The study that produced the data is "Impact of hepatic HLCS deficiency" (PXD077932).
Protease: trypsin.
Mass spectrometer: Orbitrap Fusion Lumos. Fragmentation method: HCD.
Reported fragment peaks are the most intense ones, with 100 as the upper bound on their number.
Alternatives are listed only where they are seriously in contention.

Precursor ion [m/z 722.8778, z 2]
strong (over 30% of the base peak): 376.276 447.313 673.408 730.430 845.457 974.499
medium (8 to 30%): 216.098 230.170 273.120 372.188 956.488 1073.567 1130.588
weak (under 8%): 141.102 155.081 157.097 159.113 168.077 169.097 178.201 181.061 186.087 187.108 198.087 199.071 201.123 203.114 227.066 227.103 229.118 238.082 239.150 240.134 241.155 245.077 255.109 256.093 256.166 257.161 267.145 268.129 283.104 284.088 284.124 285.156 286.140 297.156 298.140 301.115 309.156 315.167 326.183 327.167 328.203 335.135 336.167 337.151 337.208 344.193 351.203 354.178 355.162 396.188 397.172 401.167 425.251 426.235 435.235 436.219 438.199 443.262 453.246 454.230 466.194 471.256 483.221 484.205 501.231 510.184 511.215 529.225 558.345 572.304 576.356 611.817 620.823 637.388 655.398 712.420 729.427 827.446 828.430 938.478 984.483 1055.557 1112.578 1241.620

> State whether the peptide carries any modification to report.
Yes, this peptide has a TMT 6/10/11-plex tag on K12.

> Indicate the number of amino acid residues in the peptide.
12 amino acid residues.

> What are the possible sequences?
VSQGVEDGPEAK(tmt)
Probability: 99%

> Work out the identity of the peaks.
155.08 -> int. GP, 157.10 -> int. GV, 159.11 -> a2, 169.10 -> b2-H2O, 186.09 -> int. QG, 187.11 -> b2, 198.09 -> int. SQ-H2O, 201.12 -> int. VE-CO, 216.10 -> int. SQ, 227.07 -> int. ED-H2O, 227.10 -> int. PE, 229.12 -> int. VE, 230.17 -> whole tag, 245.08 -> int. ED, 255.11 -> int. SQG-H2O, 268.13 -> int. GVE-H2O, 273.12 -> int. SQG, 284.12 -> int. GPE, 285.16 -> int. QGV, 286.14 -> int. GVE, 297.16 -> b3-H2O, 298.14 -> b3-NH3, 315.17 -> b3, 344.19 -> a4, 354.18 -> b4-H2O, 355.16 -> b4-NH3, 372.19 -> b4, 376.28 -> y1, 401.17 -> int. GVED, 443.26 -> a5, 447.31 -> y2, 453.25 -> b5-H2O, 454.23 -> b5-NH3, 471.26 -> b5, 558.35 -> y3-H2O, 576.36 -> y3, 620.82 -> y10-H2O++, 655.40 -> y4-H2O, 673.41 -> y4, 712.42 -> y5-H2O, 730.43 -> y5, 827.45 -> y6-H2O, 828.43 -> y6-NH3, 845.46 -> y6, 956.49 -> y7-H2O, 974.50 -> y7, 1055.56 -> y8-H2O, 1073.57 -> y8, 1112.58 -> y9-H2O, 1130.59 -> y9, 1241.62 -> y10-NH3

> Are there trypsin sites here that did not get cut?
No, none.

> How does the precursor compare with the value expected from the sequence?
m/z calculated: 722.8777. Resulting error: +0.2 ppm.

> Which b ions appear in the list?
b2, b3, b4 and b5.